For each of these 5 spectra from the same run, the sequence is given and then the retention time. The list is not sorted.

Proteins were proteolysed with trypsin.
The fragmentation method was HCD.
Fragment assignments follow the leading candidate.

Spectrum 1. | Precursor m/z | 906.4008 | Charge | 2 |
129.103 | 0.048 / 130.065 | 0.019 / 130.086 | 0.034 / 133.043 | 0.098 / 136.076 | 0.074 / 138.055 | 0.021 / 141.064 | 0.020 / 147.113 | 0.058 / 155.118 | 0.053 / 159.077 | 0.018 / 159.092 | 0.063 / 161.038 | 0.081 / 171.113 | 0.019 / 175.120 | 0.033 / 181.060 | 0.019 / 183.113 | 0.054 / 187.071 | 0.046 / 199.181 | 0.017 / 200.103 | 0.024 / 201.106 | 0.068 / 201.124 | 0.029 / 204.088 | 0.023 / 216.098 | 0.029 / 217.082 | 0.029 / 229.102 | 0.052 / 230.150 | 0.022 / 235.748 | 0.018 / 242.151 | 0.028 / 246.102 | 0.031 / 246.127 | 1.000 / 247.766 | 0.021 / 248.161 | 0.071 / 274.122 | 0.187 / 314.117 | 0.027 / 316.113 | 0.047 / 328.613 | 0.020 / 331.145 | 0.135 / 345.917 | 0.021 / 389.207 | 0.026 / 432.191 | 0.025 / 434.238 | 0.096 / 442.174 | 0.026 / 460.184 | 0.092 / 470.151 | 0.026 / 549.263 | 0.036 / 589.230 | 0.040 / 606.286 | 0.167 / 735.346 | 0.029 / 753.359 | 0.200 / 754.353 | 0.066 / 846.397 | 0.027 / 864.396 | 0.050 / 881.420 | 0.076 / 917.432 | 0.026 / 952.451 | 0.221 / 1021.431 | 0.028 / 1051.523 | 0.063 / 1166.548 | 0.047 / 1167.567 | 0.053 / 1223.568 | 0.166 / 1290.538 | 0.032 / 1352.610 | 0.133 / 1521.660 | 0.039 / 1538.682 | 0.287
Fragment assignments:
- y1-H2O, 129.103
- y1-NH3, 130.086
- a1, 133.043
- y1, 147.113
- int(GE-CO), 159.077
- immonium W, 159.092
- int(IG), 171.113
- int(GE), 187.071
- int(AQ), 200.103
- y2-H2O, 230.150
- a2, 246.127
- y2, 248.161
- b2, 274.122
- int(GEE), 316.113
- b3, 331.145
- a4, 432.191
- y3, 434.238
- b4-H2O, 442.174
- b4, 460.184
- y4, 549.263
- b5, 589.230
- y5, 606.286
- y6-H2O, 735.346
- y6, 753.359
- y7-NH3, 864.396
- y7, 881.420
- y8, 952.451
- y9, 1051.523
- y10, 1166.548
- y11, 1223.568
- y12, 1352.610
- y14-NH3, 1521.660
- y14, 1538.682
Candidates, best first:
  C(+57.02)IGEEGDVAQFGDWTK [0.99]
Retention time: 53.9 min

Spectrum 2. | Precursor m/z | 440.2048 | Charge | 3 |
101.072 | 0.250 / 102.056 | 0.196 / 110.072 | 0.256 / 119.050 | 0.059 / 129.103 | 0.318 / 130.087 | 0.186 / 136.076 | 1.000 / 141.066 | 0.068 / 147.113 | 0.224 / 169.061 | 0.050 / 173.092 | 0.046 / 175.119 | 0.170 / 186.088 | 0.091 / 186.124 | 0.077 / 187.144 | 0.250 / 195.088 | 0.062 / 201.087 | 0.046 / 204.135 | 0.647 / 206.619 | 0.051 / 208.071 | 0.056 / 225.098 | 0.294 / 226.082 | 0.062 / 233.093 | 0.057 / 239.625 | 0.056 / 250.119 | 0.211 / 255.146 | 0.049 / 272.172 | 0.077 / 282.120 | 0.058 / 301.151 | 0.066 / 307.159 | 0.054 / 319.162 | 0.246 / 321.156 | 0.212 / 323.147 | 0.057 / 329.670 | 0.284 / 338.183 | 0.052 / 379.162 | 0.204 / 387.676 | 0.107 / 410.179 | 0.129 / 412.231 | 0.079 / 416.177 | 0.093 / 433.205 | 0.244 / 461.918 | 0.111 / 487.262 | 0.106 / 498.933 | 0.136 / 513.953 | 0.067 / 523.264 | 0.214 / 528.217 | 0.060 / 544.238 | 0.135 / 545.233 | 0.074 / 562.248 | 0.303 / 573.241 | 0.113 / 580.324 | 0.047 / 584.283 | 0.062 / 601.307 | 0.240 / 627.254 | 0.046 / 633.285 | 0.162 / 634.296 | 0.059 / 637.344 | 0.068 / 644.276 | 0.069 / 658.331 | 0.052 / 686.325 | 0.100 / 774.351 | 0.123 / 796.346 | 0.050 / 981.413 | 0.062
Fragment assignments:
- immonium Q, 101.072
- immonium E, 102.056
- immonium H, 110.072
- y1-H2O, 129.103
- y1-NH3, 130.087
- immonium Y, 136.076
- y1, 147.113
- int(AE-CO), 173.092
- int(GQ), 186.088
- y2-H2O, 186.124
- int(HG), 195.088
- int(AE), 201.087
- y2, 204.135
- int(SH), 225.098
- int(SHG), 282.120
- y3-H2O, 301.151
- y3, 319.162
- int(HGQ), 323.147
- b3, 338.183
- int(SHGQ), 410.179
- y4-NH3, 416.177
- y4, 433.205
- b5, 523.264
- y5-H2O, 544.238
- y5, 562.248
- y6, 633.285
- a6, 658.331
- b6, 686.325
- y7, 796.346
Candidates, best first:
  ISHGQYAENN(+0.98)GK [0.98]
Retention time: 8.2 min

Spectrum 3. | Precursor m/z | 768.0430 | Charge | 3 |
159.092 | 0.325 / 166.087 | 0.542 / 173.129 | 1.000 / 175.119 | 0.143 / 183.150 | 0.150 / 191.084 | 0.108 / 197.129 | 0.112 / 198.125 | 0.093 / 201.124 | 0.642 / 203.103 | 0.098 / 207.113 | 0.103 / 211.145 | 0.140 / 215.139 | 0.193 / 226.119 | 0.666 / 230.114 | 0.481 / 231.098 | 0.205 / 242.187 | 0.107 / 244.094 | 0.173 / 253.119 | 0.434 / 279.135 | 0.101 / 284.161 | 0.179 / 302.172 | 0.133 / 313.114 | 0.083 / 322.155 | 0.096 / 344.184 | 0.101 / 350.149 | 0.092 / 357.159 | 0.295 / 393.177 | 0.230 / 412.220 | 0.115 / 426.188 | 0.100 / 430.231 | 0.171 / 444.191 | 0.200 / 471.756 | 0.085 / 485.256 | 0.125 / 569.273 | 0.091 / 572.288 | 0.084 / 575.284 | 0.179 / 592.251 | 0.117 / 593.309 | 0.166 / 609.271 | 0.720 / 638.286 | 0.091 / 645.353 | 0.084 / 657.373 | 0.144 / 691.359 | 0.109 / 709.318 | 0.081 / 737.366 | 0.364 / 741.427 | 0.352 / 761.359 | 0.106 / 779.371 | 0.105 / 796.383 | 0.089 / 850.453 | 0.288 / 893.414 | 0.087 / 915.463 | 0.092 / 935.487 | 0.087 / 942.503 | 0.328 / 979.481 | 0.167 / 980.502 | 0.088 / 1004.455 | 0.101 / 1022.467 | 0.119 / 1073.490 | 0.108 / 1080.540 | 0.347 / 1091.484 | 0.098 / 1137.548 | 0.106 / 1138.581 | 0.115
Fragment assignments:
- immonium W, 159.092
- y1, 166.087
- a2, 173.129
- int(LT-H2O), 197.129
- int(PQ-CO), 198.125
- b2, 201.124
- int(TE-CO), 203.103
- int(LT), 215.139
- int(PQ), 226.119
- int(TQ), 230.114
- int(TE), 231.098
- int(LK), 242.187
- int(NE), 244.094
- y2, 253.119
- b3-H2O, 284.161
- b3, 302.172
- int(YW-CO), 322.155
- int(LTE), 344.184
- int(YW), 350.149
- int(PQM), 357.159
- int(TQY), 393.177
- b4-H2O, 412.220
- b4, 430.231
- int(PQMS), 444.191
- int(KPQM), 485.256
- b5-H2O, 575.284
- y5-NH3, 592.251
- y5, 609.271
- y6, 737.366
- b6-H2O, 761.359
- b6, 779.371
- y7, 850.453
- b7, 893.414
- b8-H2O, 1004.455
- b8, 1022.467
- y9, 1080.540
- b9-H2O, 1091.484
Candidates, best first:
  TVTQYWNESLTELKPQMSF [0.99]
Retention time: 73.3 min

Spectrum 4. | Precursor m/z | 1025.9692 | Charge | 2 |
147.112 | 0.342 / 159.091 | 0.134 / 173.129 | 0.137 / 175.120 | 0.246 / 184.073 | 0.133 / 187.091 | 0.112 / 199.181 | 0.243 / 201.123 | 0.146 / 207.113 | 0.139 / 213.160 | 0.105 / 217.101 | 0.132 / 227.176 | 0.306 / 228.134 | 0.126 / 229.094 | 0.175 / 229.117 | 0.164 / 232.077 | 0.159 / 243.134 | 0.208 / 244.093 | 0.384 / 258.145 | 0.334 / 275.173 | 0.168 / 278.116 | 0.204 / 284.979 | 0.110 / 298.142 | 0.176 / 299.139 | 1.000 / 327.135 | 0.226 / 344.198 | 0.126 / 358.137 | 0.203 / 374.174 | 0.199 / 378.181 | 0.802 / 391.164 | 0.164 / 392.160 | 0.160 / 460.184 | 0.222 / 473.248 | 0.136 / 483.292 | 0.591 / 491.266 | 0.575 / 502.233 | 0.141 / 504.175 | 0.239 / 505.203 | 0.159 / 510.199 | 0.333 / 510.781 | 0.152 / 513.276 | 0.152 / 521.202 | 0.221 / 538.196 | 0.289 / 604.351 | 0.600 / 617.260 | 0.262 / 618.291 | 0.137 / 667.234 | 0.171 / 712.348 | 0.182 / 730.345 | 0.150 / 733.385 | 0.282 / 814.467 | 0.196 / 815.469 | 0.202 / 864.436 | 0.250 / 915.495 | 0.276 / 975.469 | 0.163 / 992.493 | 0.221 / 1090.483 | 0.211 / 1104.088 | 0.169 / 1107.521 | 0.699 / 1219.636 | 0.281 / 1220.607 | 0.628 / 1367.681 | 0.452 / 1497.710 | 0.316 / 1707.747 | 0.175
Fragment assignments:
- y1, 147.112
- int(LL-CO), 199.181
- int(ID-CO), 201.123
- int(LC), 217.101
- int(LL), 227.176
- int(GGN), 229.094
- int(ID), 229.117
- int(CQ), 232.077
- int(EL), 243.134
- int(NE), 244.093
- y2-NH3, 258.145
- y2, 275.173
- int(YGG), 278.116
- a2, 299.139
- b2, 327.135
- int(GGNE), 358.137
- int(MEL), 374.174
- y3, 378.181
- int(NEF), 391.164
- int(YGGN), 392.160
- y4, 491.266
- int(QMEL), 502.233
- int(DQME), 504.175
- b5-NH3, 538.196
- y5, 604.351
- b6-NH3, 667.234
- y7, 864.436
- y8-NH3, 975.469
- y8, 992.493
- y9, 1107.521
- y10, 1220.607
- y11, 1367.681
Candidates, best first:
  YYGGNEFIDQMELLCQK [0.99]
Retention time: 79.3 min

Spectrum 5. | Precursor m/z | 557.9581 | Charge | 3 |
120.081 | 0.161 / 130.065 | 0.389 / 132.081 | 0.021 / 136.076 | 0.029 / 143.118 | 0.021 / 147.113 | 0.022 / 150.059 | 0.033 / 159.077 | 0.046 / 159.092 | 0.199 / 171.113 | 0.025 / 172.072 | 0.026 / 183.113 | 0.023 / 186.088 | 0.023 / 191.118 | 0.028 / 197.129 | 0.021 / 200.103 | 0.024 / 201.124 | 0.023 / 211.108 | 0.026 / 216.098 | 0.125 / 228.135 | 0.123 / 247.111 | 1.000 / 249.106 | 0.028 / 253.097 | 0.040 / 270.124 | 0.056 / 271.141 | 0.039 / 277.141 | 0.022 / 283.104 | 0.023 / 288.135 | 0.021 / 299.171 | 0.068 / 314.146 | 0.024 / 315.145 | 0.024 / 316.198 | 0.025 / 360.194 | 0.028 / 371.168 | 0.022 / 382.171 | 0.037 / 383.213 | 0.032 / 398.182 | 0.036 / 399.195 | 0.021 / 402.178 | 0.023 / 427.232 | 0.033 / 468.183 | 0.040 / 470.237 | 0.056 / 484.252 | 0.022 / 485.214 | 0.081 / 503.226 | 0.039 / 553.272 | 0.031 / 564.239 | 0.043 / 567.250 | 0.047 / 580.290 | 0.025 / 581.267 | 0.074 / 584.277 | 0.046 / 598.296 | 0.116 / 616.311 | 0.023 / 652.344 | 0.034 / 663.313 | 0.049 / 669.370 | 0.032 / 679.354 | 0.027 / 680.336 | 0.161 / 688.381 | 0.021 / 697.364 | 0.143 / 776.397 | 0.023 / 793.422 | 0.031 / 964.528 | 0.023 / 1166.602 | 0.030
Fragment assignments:
- y1, 150.059
- immonium W, 159.092
- int(GN), 172.072
- int(LS-H2O), 183.113
- int(NA), 186.088
- int(AQ), 200.103
- int(LS), 201.124
- b2-NH3, 211.108
- int(SQ), 216.098
- b2, 228.135
- y2, 247.111
- int(WT-H2O), 270.124
- int(GNV), 271.141
- int(WT), 288.135
- b3, 299.171
- int(NAQ), 314.146
- int(QW), 315.145
- y3, 360.194
- int(NAQG), 371.168
- int(SQW), 402.178
- b4, 427.232
- b5, 484.252
- int(SQWT), 503.226
- b6-H2O, 580.290
- b6-NH3, 581.267
- b6, 598.296
- a7, 669.370
- b7-H2O, 679.354
- b7-NH3, 680.336
- b7, 697.364
- b8-NH3, 793.422
Candidates, best first:
  INAQGNVLSQWTLPM [0.99]
Retention time: 77.9 min